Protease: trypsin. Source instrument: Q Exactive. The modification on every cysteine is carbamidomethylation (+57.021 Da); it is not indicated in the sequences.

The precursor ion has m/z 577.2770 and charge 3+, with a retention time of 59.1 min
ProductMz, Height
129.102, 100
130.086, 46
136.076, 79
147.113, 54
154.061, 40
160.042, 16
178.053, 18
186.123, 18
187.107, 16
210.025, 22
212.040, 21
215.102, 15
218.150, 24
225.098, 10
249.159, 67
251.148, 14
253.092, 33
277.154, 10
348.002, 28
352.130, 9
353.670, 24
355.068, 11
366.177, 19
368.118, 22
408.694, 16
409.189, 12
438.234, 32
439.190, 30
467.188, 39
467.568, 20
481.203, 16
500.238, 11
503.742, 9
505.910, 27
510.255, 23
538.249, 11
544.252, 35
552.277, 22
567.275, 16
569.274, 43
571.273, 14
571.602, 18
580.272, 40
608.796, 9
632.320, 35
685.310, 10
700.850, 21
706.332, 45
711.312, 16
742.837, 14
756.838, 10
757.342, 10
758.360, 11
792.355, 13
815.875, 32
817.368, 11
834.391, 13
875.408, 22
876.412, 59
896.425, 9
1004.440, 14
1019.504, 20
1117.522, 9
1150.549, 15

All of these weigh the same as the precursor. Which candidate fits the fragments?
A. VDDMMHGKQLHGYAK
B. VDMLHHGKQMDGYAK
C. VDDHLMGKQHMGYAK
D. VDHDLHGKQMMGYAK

Option: C; peptide: VDDHLMGKQHMGYAK.

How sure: 99%
Labelled peaks:
y(1)-H2O: 129.10
y(1)-NH3: 130.09
Imm-Y: 136.08
y(1): 147.11
int. GK: 186.12
a(2): 187.11
b(2): 215.10
y(2): 218.15
int. DH-CO: 225.10
int. HL: 251.15
int. DH: 253.09
int. MGY: 352.13
y(6) 2+: 353.67
int. DHL: 366.18
int. DDH: 368.12
y(7)-NH3 2+: 409.19
y(4): 438.23
a(4): 439.19
b(4): 467.19
y(12) 3+: 467.57
int. DDHL: 481.20
b(9)-H2O 2+: 503.74
y(13) 3+: 505.91
y(9) 2+: 510.26
y(14) 3+: 544.25
a(5): 552.28
y(5): 569.27
p-H2O 3+: 571.27
p-NH3 3+: 571.60
b(5): 580.27
y(11) 2+: 632.32
y(12) 2+: 700.85
y(6): 706.33
b(6): 711.31
b(13) 2+: 756.84
b(13) 2+ isotope: 757.34
y(13) 2+: 758.36
b(14) 2+: 792.36
y(14) 2+: 815.88
y(7)-NH3: 817.37
y(7): 834.39
b(8): 896.43
y(9): 1019.50
y(10): 1150.55